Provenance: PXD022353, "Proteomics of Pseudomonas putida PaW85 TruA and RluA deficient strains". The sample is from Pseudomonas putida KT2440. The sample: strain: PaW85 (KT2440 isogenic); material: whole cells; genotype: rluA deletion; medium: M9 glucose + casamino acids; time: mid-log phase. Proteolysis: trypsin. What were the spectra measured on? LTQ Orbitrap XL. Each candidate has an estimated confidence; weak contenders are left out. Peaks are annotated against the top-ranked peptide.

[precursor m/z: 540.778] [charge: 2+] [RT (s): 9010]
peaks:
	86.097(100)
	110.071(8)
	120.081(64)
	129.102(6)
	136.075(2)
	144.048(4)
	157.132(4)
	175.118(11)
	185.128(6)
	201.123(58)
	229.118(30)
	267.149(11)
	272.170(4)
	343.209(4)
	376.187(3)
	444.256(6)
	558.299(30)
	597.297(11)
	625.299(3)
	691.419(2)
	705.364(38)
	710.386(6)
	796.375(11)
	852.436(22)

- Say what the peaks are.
  y1 (175.118), y3 (343.209), y4 (444.256), y5 (558.299), y6 (705.364), y7 (852.436), b2 (229.118), b3 (376.187), a2 (201.123), immonium L/I (86.097), immonium F (120.081)

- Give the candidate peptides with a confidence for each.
  DLFFNTPAR - 99%

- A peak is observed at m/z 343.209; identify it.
  It is y3 at m/z 343.209: the last 3 residues (PAR), charge 1+.

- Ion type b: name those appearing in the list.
  b2 and b3.